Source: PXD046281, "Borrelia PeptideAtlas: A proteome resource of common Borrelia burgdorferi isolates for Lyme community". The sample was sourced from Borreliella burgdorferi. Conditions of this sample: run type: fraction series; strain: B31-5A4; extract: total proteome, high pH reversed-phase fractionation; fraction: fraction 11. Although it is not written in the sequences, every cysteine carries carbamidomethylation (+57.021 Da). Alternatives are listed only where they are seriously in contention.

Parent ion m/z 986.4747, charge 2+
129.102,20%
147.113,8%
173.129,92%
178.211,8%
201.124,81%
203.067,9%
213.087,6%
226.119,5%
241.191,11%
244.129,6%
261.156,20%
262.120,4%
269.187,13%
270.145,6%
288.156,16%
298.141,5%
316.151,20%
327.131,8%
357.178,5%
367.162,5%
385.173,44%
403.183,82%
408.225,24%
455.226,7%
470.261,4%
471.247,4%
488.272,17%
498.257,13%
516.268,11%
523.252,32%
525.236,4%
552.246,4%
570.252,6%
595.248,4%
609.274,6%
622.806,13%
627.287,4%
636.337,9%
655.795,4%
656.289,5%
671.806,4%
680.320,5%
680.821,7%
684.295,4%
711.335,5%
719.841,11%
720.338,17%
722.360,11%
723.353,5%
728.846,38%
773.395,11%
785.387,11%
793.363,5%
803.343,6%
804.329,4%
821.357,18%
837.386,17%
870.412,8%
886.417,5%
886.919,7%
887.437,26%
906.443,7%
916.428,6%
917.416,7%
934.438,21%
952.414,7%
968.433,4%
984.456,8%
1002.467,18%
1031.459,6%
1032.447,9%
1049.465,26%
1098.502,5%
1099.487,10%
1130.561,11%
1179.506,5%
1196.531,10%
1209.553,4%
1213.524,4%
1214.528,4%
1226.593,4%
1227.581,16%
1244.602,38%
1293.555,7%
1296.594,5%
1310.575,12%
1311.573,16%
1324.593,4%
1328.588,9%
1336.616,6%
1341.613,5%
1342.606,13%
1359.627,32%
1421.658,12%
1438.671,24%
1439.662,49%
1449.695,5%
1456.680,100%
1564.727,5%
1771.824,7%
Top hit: SISDLPN[Deamidated]NKDNHIDFNK [99%]
Molecular formula: C84H130N24O31 | Calculated monoisotopic mass: 1970.9334 Da | Precursor mass error: +0.7 ppm | Explained intensity: 76% | Cleavages seen: 15 of 16 | Neutral mass: 1970.935 Da | Stretches of unproven order: S1-I2
Ion assignments: 129.102 = y1-H2O, 147.113 = y1, 173.129 = a2, 201.124 = b2, 203.067 = internal SD, 213.087 = internal PN[Deamidated], 244.129 = y2-NH3, 261.156 = y2, 262.120 = internal FN, 270.145 = b3-H2O, 288.156 = b3, 298.141 = internal ISD-H2O, 316.151 = internal ISD, 327.131 = internal PN[Deamidated]N, 385.173 = b4-H2O, 403.183 = b4, 408.225 = y3, 455.226 = internal PN[Deamidated]NK, 488.272 = a5, 498.257 = b5-H2O, 516.268 = b5, 523.252 = y4, 570.252 = internal PN[Deamidated]NKD, 622.806 = y10²⁺, 636.337 = y5, 671.806 = y11-NH3²⁺, 680.320 = y11²⁺, 680.821 = y11²⁺ 13C, 684.295 = internal PN[Deamidated]NKDN, 719.841 = y12-H2O²⁺, 720.338 = y12-NH3²⁺, 728.846 = y12²⁺, 773.395 = y6, 785.387 = y13²⁺, 870.412 = y7-NH3, 886.417 = y15²⁺, 886.919 = y15²⁺ 13C, 887.437 = y7, 934.438 = y16-NH3²⁺, 984.456 = y8-H2O, 1002.467 = y8, 1130.561 = y9, 1226.593 = y10-H2O, 1227.581 = y10-NH3, 1244.602 = y10, 1336.616 = b12, 1341.613 = y11-H2O, 1342.606 = y11-NH3, 1359.627 = y11, 1438.671 = y12-H2O, 1439.662 = y12-NH3, 1449.695 = b13, 1456.680 = y12, 1564.727 = b14, 1771.824 = y15